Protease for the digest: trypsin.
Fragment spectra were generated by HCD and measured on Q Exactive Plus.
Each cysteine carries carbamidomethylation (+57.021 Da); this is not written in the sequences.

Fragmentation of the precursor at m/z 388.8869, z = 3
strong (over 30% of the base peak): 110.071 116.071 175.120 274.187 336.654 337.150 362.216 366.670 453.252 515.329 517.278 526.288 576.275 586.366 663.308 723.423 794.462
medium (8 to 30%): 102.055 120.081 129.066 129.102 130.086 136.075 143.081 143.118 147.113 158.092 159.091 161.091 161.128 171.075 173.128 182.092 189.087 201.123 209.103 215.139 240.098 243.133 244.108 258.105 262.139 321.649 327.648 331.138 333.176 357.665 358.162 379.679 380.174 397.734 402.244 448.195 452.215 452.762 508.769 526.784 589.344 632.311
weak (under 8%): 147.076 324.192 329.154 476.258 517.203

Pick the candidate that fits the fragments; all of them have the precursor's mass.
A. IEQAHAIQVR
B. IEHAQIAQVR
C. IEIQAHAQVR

Answer: A
Matched fragment ions of the b and y series: 11 for A, 6 for B and 5 for C.

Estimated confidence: 99%
Identified fragments: 586.366 is y5, 517.278 is y9-H2O²⁺, 362.216 is y6²⁺, 110.071 is immonium H, 723.423 is y6, 453.252 is y8-NH3²⁺, 515.329 is y4, 175.120 is y1, 794.462 is y7, 526.288 is y9²⁺, 274.187 is y2, 215.139 is a2, 240.098 is EQ-H2O internal, 397.734 is y7²⁺, 402.244 is y3, 209.103 is AH internal, 243.133 is b2, 102.055 is immonium E, 258.105 is EQ internal, 632.311 is b6-H2O, 158.092 is y1-NH3